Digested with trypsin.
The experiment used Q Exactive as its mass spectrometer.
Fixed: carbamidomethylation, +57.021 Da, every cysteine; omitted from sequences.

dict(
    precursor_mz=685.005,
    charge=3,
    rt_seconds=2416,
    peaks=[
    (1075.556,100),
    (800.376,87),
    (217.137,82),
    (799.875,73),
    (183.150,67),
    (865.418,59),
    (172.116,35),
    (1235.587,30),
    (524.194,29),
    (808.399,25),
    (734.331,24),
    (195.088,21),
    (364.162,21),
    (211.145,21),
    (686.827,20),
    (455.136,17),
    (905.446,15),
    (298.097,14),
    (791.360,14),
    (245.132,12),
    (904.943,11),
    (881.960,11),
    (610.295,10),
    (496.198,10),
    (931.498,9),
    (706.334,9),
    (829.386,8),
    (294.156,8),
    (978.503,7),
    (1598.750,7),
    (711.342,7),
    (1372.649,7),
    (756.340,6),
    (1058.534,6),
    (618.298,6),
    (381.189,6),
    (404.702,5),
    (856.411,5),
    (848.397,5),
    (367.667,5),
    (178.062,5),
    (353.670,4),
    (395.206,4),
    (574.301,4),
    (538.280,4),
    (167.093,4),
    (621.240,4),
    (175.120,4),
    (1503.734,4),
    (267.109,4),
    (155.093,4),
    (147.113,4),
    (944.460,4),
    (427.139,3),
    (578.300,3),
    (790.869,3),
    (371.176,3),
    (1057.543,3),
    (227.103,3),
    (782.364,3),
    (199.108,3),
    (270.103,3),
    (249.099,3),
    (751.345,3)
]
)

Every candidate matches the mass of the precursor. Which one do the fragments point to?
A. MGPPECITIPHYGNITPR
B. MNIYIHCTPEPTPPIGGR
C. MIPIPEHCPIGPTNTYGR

C: MIPIPEHCPIGPTNTYGR. The number of matched b and y ions is 1 for A, 1 for B and 20 for C.

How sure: 99%
Matched peaks: 175.120: y1+, 183.150: IP-CO internal, 199.108: PT internal, 211.145: IP internal, 217.137: a2+, 227.103: PE internal, 245.132: b2+, 249.099: EH-H2O internal, 267.109: EH internal, 270.103: HC-CO internal, 298.097: HC internal, 364.162: PEH internal, 371.176: CPI internal, 395.206: y3+, 404.702: y7++, 427.139: EHC internal, 524.194: PEHC internal, 538.280: y10++, 574.301: PIPEH internal, 610.295: y5+, 618.298: y11++, 686.827: y12++, 711.342: y6+, 734.331: PIPEHC internal, 751.345: y13++, 790.869: y14-H2O++, 799.875: y14++, 800.376: y14++ isotope, 808.399: y7+, 848.397: y8-NH3+, 856.411: y15++, 865.418: y8+, 904.943: y16++, 905.446: y16++ isotope, 978.503: y9+, 1057.543: y10-H2O+, 1058.534: y10-NH3+, 1075.556: y10+, 1235.587: y11+, 1372.649: y12+, 1598.750: y14+